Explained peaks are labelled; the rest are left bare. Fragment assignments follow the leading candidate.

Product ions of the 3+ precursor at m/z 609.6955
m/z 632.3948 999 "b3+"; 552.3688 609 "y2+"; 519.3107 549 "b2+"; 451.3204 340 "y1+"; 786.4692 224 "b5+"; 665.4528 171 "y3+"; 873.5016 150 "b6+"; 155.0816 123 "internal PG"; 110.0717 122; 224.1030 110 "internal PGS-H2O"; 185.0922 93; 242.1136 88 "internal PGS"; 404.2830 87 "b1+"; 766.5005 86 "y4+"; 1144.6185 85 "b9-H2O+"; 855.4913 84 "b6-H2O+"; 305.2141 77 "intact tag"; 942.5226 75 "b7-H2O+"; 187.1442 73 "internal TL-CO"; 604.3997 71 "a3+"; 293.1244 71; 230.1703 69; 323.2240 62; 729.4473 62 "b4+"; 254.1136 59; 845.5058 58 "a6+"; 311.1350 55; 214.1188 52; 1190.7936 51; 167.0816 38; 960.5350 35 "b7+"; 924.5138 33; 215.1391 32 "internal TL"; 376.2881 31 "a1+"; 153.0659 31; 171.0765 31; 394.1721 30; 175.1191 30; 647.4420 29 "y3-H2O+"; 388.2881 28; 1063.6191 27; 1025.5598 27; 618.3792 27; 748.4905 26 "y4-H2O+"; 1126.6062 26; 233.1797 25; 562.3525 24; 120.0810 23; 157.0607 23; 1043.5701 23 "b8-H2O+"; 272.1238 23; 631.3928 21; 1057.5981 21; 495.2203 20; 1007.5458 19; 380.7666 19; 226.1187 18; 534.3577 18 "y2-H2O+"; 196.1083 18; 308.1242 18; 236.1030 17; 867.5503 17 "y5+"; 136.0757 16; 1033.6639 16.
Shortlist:
  [+304.2071]-VDLPGSSTTLTK[+304.2071], very high
Calculated mass: 1826.0646 Da
Share of listed intensity explained: 77%
Bond coverage: 11 of 11
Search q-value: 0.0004
Species: Homo sapiens
Measured neutral mass: 1826.065 Da

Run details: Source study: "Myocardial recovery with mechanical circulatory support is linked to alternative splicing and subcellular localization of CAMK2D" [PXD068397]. Organism(s): Homo sapiens. Peptides were generated by digestion with trypsin. Measured on Q Exactive HF-X. Note that fragments of known charge are reported as if singly charged.